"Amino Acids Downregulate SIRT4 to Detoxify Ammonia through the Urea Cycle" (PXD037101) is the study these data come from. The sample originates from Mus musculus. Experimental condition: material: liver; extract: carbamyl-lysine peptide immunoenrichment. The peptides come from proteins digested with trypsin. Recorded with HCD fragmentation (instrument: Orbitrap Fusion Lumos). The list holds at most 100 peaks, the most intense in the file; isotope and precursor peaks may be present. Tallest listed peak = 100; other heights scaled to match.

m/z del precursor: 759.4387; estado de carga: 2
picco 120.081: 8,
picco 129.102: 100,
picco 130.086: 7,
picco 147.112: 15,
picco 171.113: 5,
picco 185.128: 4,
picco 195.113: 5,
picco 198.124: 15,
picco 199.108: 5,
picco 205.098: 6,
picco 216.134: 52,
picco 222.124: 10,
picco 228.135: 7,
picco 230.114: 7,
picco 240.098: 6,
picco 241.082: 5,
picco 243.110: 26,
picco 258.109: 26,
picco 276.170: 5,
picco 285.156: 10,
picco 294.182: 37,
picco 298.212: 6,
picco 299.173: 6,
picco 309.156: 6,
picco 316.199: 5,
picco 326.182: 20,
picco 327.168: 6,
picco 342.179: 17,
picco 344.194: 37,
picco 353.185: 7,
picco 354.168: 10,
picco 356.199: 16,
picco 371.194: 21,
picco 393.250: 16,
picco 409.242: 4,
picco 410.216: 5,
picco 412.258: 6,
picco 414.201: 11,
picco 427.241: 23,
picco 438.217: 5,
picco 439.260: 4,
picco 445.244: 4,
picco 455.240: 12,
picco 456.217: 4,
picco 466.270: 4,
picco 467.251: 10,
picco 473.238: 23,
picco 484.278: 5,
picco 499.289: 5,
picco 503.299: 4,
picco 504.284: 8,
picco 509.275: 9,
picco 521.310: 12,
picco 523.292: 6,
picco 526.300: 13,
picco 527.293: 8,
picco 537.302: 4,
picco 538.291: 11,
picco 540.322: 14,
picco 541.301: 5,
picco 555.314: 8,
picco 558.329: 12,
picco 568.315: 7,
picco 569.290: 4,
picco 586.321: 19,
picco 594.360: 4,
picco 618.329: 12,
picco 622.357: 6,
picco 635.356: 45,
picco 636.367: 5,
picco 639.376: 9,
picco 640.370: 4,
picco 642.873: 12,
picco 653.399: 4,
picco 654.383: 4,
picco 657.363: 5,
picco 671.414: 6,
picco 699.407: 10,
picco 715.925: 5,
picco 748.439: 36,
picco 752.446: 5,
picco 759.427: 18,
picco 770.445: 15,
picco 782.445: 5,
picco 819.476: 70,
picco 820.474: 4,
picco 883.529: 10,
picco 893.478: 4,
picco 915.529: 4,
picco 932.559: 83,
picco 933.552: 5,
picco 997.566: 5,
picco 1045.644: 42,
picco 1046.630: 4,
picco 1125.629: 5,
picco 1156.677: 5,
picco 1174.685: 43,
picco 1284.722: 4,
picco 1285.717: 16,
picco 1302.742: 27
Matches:
* SKQEILAINQVFK - 0.99
PTMs: none
Theoretical neutral mass: 1516.8613 Da
Precursor mass error: +1.0 ppm
Bond coverage: 12 of 12
Source protein: Pyrethroid hydrolase Ces2a (Ces2a, Q8QZR3)
Residues: 295-307
Protein's organism: Mus musculus
Peaks accounted for:
m/z 129.102: y(1)-H2O+
m/z 932.559: y(8)+
m/z 819.476: y(7)+
m/z 216.134: b(2)+
m/z 635.356: y(5)+
m/z 1174.685: y(10)+
m/z 1045.644: y(9)+
m/z 344.194: b(3)+
m/z 294.182: y(2)+
m/z 748.439: y(6)+
m/z 1302.742: y(11)+
m/z 243.110: internal NQ
m/z 258.109: internal QE
m/z 473.238: b(4)+
m/z 371.194: internal QEI
m/z 326.182: b(3)-H2O+
m/z 586.321: b(5)+
m/z 342.179: internal NQV
m/z 1285.717: y(11)-NH3+
m/z 393.250: y(3)+
m/z 770.445: b(7)+
m/z 198.124: b(2)-H2O+
m/z 147.112: y(1)+
m/z 521.310: y(4)+
m/z 558.329: a(5)+
m/z 642.873: y(11)-H2O++
m/z 618.329: y(5)-NH3+
m/z 883.529: b(8)+
m/z 699.407: b(6)+
m/z 504.284: y(4)-NH3+
m/z 120.081: immonium F
m/z 230.114: internal QE-CO
m/z 568.315: b(5)-H2O+
m/z 353.185: internal QEI-H2O
m/z 228.135: internal IN
m/z 130.086: y(1)-NH3+
m/z 240.098: internal QE-H2O
m/z 327.168: b(3)-NH3+
m/z 298.212: internal ILA
m/z 671.414: a(6)+
m/z 299.173: internal AIN
m/z 412.258: internal LAIN
m/z 484.278: internal QEIL
m/z 276.170: y(2)-H2O+
m/z 316.199: a(3)+
m/z 1125.629: b(10)+
m/z 499.289: b(9)++
m/z 1156.677: y(10)-H2O+
m/z 199.108: b(2)-NH3+
m/z 997.566: b(9)+
m/z 715.925: y(12)++
m/z 503.299: y(4)-H2O+
m/z 820.474: y(7)+ isotope
m/z 445.244: a(4)+
m/z 185.128: internal LA
m/z 915.529: y(8)-NH3+
m/z 569.290: b(5)-NH3+